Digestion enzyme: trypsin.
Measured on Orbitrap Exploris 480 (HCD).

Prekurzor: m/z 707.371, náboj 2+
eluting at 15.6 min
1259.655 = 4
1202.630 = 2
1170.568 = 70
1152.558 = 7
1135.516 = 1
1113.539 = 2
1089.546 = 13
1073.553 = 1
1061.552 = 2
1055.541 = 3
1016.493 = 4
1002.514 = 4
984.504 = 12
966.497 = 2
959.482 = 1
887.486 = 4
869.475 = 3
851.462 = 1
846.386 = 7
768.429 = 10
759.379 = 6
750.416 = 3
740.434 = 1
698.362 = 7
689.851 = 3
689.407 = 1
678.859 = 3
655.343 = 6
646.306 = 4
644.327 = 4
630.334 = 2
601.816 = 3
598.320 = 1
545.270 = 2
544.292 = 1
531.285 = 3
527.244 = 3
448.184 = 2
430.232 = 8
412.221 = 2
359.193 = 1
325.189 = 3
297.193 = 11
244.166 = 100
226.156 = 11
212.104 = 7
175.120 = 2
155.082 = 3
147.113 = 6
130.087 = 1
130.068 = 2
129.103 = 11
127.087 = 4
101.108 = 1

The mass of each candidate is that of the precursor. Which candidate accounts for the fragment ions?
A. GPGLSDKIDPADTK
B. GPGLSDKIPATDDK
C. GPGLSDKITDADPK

Answer: C (GPGLSDKITDADPK).

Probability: 99%
Identified fragments: y1 (147.113) | y2 (244.166) | y3 (359.193) | y4 (430.232) | y6 (646.306) | y8 (887.486) | y9 (1002.514) | y10 (1089.546) | y11 (1202.630) | y11++ (601.816) | y12 (1259.655) | y12++ (630.334) | y13++ (678.859) | b2 (155.082) | b3 (212.104) | b4 (325.189) | b5 (412.221) | b6 (527.244) | b7 (655.343) | b8 (768.429) | b9 (869.475) | b10 (984.504) | b11 (1055.541) | b12 (1170.568) | y1-H2O (129.103) | y1-NH3 (130.087) | y2-H2O (226.156) | b8-H2O (750.416) | b9-H2O (851.462) | b10-H2O (966.497) | b12-H2O (1152.558) | a2 (127.087) | a4 (297.193) | a8 (740.434) | p-H2O++ (698.362) | internal-PGLSDK (598.320) | Imm-K (101.108)